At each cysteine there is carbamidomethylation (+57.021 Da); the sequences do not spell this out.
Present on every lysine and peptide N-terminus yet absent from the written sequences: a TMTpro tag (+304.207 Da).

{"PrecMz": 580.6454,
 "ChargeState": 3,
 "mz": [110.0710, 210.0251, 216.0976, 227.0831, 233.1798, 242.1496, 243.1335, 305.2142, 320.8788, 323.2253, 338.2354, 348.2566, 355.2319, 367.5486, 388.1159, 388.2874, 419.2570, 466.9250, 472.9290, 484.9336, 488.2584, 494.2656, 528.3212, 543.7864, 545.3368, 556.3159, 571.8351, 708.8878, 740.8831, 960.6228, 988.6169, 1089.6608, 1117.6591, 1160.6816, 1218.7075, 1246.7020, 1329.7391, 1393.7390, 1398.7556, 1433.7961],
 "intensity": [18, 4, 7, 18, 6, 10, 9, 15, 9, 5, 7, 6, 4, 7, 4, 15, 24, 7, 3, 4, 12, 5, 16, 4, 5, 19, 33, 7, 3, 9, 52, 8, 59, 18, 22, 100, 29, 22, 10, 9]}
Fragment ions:
- 419.26: b(1)+ +N
- 556.32: b(2)+ +H
- 988.62: b(3)+ +K
- 1117.66: b(4)+ +E
- 1246.70: b(5)+ +E
- 1393.74: b(6)+ +M[+15.9949]
- 740.88: b(7)++ +S
- 242.15: y(2)-H2O+
- 243.13: y(2)-NH3+
- 1329.74: b(6)-CH4SO+
- 528.32: a(2)+
- 960.62: a(3)+
- 1089.66: a(4)+
- 1218.71: a(5)+
- 216.10: SQ internal
- 110.07: imm H
- 305.21: tag ion
Putative peptide: NHKEEM[+15.9949]SQL
Posterior probability: 0.99
Also possible: nothing close
Theoretical neutral mass: 1738.9169 Da
Bonds covered: 7 of 8
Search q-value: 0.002
Protein match: Keratin, type I cytoskeletal 9 (KRT9, P35527)
Location: 291-299
Protein's organism: Homo sapiens
Observed mass: 1738.914 Da
Specificity: one end was not made by the enzyme

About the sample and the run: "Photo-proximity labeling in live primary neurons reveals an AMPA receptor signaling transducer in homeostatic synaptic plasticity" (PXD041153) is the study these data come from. This one is from Rattus norvegicus. The sample: material: primary neurons. Digested with trypsin. The instrument was Orbitrap Exploris 480. Fragments with a clear isotope pattern were recalculated as singly charged ions.